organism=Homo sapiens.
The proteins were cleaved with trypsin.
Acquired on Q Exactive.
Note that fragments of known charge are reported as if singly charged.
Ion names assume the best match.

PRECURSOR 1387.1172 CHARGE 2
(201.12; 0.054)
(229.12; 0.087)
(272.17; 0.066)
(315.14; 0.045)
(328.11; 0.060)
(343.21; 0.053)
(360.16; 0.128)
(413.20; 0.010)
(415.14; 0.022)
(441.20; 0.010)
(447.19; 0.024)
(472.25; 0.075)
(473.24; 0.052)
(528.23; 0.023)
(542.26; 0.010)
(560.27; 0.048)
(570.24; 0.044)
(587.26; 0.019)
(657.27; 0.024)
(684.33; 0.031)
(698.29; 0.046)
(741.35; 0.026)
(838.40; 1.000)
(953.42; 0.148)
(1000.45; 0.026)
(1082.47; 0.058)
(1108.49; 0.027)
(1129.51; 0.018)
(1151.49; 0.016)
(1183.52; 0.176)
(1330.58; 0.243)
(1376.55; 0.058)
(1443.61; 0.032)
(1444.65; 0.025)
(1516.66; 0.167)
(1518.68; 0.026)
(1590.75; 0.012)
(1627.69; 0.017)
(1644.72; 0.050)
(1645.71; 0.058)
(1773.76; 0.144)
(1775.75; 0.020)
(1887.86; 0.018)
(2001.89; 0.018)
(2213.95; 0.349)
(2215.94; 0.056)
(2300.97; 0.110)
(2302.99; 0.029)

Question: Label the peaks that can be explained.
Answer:
- a_2, 201.12
- b_2, 229.12
- y_2, 272.17
- int PDD, 328.11
- y_3, 343.21
- b_3, 360.16
- int LSPD, 413.20
- int SPDD, 415.14
- int PDDI, 441.20
- y_4, 472.25
- b_4, 473.24
- b_5-H2O, 542.26
- b_5, 560.27
- int PDDIE, 570.24
- y_12-NH3²⁺, 657.27
- y_6, 684.33
- int PDDIEQ, 698.29
- y_7, 741.35
- y_8, 838.40
- y_9, 953.42
- b_9, 1000.45
- y_10, 1082.47
- b_10, 1129.51
- y_11, 1183.52
- y_12, 1330.58
- y_13, 1516.66
- y_14-NH3, 1627.69
- y_14, 1644.72
- y_15, 1773.76
- y_17, 2001.89
- y_19, 2213.95
- y_20, 2300.97

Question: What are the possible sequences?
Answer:
- DLMLSPDDIEQWFTEDPGPDEAPR, 99%

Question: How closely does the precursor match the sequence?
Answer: Against the calculated m/z of 1387.1185, the error is -1.0 ppm.

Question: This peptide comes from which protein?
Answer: Cellular tumor antigen p53 (TP53, P04637), residues 42 to 65.

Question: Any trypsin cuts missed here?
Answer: Missed sites: 0.

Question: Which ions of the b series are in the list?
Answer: b2, b3, b4, b5, b9 and b10.